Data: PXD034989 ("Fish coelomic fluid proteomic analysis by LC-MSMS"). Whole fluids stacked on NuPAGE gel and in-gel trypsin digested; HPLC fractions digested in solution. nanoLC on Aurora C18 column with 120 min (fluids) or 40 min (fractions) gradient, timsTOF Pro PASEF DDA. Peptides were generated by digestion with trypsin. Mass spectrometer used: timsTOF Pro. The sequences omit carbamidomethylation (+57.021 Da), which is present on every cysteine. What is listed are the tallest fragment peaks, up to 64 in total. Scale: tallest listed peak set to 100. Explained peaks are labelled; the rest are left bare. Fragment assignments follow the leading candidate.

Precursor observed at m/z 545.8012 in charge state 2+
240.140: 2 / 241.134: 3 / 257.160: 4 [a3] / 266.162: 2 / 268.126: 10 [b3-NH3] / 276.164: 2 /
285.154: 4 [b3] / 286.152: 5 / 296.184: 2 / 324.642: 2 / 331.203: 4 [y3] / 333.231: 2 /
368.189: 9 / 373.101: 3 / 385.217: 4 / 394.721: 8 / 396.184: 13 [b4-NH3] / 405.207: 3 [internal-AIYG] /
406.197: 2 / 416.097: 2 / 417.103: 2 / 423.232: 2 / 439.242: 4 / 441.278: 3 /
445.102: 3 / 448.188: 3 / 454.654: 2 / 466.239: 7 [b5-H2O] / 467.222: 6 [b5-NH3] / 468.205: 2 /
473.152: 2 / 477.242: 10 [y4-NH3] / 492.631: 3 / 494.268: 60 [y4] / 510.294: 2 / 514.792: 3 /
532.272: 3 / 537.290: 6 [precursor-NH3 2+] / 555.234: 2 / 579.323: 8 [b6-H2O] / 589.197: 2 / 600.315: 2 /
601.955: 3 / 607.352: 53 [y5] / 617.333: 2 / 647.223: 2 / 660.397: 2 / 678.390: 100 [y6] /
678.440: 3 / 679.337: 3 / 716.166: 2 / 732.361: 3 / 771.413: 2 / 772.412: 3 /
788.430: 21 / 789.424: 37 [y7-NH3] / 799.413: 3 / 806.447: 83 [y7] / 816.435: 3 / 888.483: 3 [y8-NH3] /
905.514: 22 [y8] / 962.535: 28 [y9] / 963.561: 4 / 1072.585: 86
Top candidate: QGVQAIYGVR 0.99
Mods: none; Elemental formula: C48H79N15O14; Calculated mass: 1089.5931 Da; Backbone bonds with an ion: 7 of 9; Protein: Matrix metallopeptidase 30 (mmp30, A0A8C9YZN7); Measured neutral mass: 1089.588 Da